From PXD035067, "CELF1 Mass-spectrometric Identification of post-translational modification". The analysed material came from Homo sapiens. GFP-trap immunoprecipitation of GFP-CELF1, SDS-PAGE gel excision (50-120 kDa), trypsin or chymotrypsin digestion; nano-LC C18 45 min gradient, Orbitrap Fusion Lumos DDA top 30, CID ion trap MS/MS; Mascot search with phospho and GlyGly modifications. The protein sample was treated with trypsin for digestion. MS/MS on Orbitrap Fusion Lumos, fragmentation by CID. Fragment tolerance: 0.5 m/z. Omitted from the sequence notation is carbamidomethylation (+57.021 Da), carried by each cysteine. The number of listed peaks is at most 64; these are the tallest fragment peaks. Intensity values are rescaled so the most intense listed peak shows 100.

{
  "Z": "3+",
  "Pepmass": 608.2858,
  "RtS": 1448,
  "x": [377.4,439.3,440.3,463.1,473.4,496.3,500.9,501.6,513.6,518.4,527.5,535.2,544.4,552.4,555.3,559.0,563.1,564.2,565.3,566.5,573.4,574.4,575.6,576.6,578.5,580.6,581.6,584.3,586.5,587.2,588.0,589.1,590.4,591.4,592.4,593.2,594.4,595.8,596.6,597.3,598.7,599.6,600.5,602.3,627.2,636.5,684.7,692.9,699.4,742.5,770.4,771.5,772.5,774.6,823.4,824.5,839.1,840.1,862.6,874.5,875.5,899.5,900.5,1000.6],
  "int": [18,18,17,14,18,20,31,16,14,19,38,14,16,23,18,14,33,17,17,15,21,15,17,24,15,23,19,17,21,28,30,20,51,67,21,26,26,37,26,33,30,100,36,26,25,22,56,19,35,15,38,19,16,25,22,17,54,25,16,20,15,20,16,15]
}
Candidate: VGDLHSDVTEAM[Oxidation]LYEK
Probability: 0.99
Calculated mass: 1821.8455 Da; Precursor mass error: -5.4 ppm; Intensity explained: 33%; Bond coverage: 9 of 15; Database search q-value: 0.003; Source protein: Polyadenylate-binding protein 4 (PABPC4, Q13310); Position in protein: 15-30; Specificity: one end was not made by the enzyme
What each peak is:
mz,ion
439.3,y3
463.1,b9^2+
500.9,y8^2+
527.5,b10^2+
552.4,y4
563.1,b11^2+
591.4,b6-18
592.4,b6-18 13C
636.5,b12^2+
692.9,b13^2+
699.4,y5
770.4,y6
771.5,y6 13C
774.6,b14^2+
823.4,b8
839.1,b15^2+
862.6,y15^2+
899.5,y7
1000.6,y8